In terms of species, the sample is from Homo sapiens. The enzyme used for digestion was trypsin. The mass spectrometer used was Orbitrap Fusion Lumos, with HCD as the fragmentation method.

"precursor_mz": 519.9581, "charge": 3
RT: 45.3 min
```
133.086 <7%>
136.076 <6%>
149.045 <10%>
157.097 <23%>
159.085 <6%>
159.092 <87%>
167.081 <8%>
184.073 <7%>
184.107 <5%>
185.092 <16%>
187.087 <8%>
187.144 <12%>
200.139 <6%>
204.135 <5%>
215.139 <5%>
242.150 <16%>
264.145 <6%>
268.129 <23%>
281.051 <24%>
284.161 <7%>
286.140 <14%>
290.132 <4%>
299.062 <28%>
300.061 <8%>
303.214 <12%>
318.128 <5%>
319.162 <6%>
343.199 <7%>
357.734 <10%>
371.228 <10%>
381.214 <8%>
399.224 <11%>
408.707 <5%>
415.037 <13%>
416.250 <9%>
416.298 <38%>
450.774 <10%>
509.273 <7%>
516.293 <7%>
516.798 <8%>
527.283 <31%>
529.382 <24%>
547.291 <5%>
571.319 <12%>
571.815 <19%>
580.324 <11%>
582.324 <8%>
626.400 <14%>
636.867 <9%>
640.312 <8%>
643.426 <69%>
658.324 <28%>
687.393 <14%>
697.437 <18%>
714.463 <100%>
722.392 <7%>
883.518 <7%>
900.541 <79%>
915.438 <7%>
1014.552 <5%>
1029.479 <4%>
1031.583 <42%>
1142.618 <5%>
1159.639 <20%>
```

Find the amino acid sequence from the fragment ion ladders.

Precursor m/z = 519.9581, charge = 3+, neutral mass = 1556.852 Da.

Beginning at water plus a proton (19.018), read the y ions from the C-terminus:
y2 303.214: +284.196 = tentatively K + R, order unknown
y3 416.298: +113.084 = L/I
y4 529.382: +113.084 = L/I
y5 643.426: +114.044 = N
y6 714.463: +71.037 = A
y7 900.541: +186.078 = W
y8 1031.583: +131.042 = M
y9 1159.639: +128.056 = Q
Mass difference, last y ion to MH+: 398.22 = a gap, left open

We read the b series from the N-terminus, starting from a proton (1.007):
b2 185.092: +184.085 = tentatively P + S, order unknown
b3 286.140: +101.048 = T
b4 399.224: +113.084 = L/I
b5 527.283: +128.059 = Q
b6 658.324: +131.041 = M
b8 915.438: +257.114 = tentatively A + W, or E + Q, order unknown
b9 1029.479: +114.041 = N

The steps fix [184.085 Da]TLQMWANLL[284.196 Da], where a mass stands for residues that they leave open. Each L may be isoleucine.

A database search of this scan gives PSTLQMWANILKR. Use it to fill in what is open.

PS weighs 184.085, for the gap of 184.085.
KR weighs 284.196, for the gap of 284.196.
Calculated mass 1556.850 Da; observed 1556.852 Da.

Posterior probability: 0.99
Peak labels: 714.463 = y6, 159.092 = imm. W, 900.541 = y7, 643.426 = y5, 1031.583 = y8, 416.298 = y3, 527.283 = b5, 658.324 = b6, 529.382 = y4, 157.097 = a2, 268.129 = b3-H2O, 1159.639 = y9, 571.815 = y9-NH3^2, 697.437 = y6-NH3, 185.092 = b2, 242.150 = int(LQ), 687.393 = y11^2, 626.400 = y5-NH3, 286.140 = b3, 187.144 = int(TL-CO), 303.214 = y2, 399.224 = b4, 580.324 = y9^2, 357.734 = y6^2, 371.228 = a4, 450.774 = y7^2, 636.867 = y10^2, 381.214 = b4-H2O, 516.798 = y8^2 iso1, 640.312 = b6-H2O, 167.081 = b2-H2O, 509.273 = b5-H2O, 343.199 = int(TLQ), 722.392 = y12-NH3^2, 516.293 = y8^2, 883.518 = y7-NH3, 915.438 = b8, 200.139 = y3-NH3^2, 215.139 = int(TL), 1142.618 = y9-NH3, 318.128 = int(MW), 1014.552 = y8-NH3, 1029.479 = b9, 290.132 = int(MW-CO)